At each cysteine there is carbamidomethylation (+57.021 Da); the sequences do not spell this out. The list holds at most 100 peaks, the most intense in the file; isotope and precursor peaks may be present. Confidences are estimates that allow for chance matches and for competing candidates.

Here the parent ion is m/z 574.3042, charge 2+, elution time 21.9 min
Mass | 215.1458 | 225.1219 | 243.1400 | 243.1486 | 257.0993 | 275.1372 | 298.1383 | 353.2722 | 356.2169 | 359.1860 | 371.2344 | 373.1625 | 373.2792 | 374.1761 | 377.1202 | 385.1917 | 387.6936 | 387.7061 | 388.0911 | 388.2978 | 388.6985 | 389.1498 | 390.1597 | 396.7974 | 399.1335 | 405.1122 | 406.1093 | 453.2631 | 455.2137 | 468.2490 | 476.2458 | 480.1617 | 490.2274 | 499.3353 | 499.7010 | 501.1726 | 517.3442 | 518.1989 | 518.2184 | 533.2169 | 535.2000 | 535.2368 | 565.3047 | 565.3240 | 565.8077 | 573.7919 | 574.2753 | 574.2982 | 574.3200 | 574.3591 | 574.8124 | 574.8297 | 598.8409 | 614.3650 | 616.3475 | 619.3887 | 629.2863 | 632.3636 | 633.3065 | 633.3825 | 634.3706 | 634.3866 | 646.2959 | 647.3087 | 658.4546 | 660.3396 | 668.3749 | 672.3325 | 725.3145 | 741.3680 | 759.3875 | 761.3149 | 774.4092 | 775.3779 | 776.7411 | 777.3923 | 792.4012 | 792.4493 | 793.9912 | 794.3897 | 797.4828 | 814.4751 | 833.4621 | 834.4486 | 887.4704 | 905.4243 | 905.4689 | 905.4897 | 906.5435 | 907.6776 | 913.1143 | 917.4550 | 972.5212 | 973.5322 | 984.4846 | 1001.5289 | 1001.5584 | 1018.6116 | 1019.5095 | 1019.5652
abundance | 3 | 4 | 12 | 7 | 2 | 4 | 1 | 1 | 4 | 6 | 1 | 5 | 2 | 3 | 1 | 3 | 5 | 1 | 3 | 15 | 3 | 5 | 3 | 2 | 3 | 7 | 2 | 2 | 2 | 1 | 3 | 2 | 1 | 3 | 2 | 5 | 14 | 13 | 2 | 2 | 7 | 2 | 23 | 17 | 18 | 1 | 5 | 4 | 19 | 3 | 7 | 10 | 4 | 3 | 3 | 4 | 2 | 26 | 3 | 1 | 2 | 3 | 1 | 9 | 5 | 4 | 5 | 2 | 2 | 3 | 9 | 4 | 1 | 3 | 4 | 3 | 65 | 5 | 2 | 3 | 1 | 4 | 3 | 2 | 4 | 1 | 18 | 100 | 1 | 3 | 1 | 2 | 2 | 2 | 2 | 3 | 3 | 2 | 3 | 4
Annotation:
| m/z | ion |
|---|---|
| 388.2978 | y3 |
| 517.3442 | y4 |
| 632.3636 | y5 |
| 792.4012 | y6 |
| 905.4689 | y7 |
| 243.1400 | b2 |
| 356.2169 | b3 |
| 499.3353 | y4-H2O |
| 614.3650 | y5-H2O |
| 775.3779 | y6-NH3 |
| 387.6936 | y6-H2O^2+ |
| 887.4704 | y7-H2O |
| 1001.5289 | y8-NH3 |
| 225.1219 | b2-H2O |
| 984.4846 | b8-NH3 |
| 565.3047 | parent-H2O^2+ |
| 371.2344 | internal-EKL |
| 389.1498 | internal-LCD |
| 405.1122 | internal-CDE |
| 518.1989 | internal-LCDE |
| 565.8077 | parent-H2O^2+ isotope |
Best match: EILCDEKLK (confidence 99%)
Modifications: only the fixed ones
Theoretical neutral mass: 1146.5955 Da
Error: -1.4 ppm
Bond coverage: 5 of 8

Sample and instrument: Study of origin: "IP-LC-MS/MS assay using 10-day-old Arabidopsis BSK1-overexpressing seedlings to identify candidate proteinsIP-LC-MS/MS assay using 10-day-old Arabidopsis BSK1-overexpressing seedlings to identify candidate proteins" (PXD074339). The origin of the sample is Arabidopsis thaliana. Experimental condition: material: seedlings; time: 10 days; extract: anti-GFP immunoprecipitation. Protein digestion was performed with trypsin. Mass spectrometer: timsTOF Pro. Fragmentation method: CID.